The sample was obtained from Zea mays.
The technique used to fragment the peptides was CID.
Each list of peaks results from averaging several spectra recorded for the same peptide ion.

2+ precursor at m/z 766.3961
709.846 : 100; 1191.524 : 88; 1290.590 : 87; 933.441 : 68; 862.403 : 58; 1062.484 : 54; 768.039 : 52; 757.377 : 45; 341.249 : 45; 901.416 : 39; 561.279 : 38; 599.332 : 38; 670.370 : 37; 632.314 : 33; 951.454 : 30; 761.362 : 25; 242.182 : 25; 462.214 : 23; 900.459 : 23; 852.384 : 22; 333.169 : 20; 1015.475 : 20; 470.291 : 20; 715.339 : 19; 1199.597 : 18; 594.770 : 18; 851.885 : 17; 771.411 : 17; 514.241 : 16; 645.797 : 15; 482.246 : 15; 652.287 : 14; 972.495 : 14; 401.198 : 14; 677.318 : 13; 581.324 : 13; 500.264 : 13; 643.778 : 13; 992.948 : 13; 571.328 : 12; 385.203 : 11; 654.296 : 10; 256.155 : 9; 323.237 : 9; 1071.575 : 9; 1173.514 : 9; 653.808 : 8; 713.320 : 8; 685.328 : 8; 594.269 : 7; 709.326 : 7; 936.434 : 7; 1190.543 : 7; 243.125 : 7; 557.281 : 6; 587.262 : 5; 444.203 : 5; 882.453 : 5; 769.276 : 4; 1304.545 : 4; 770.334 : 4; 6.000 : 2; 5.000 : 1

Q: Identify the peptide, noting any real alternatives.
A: {"IKVEEATEAVEGEK": "very high"}

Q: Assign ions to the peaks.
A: 242.182 -> b2, 323.237 -> b3-18, 333.169 -> y3, 341.249 -> b3, 401.198 -> int. TEAV, 444.203 -> y4-18, 462.214 -> y4, 470.291 -> b4, 561.279 -> y5, 581.324 -> b5-18, 587.262 -> y11-18^2+, 599.332 -> b5, 632.314 -> y6, 645.797 -> y12^2+, 670.370 -> b6, 709.846 -> y13^2+, 757.377 -> precursor-18^2+, 761.362 -> y7, 771.411 -> b7, 862.403 -> y8, 882.453 -> b8-18, 900.459 -> b8, 933.441 -> y9, 1062.484 -> y10, 1173.514 -> y11-18, 1191.524 -> y11, 1199.597 -> b11, 1290.590 -> y12

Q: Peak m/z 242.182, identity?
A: m/z 242.182 is due to b2, that is, the first 2 residues (IK), charge 1+.

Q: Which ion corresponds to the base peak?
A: Assignment for m/z 709.846: y13^2+, i.e. the last 13 residues (KVEEATEAVEGEK), charge 2+.

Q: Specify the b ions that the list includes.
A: b2, b3, b4, b5, b6, b7, b8 and b11.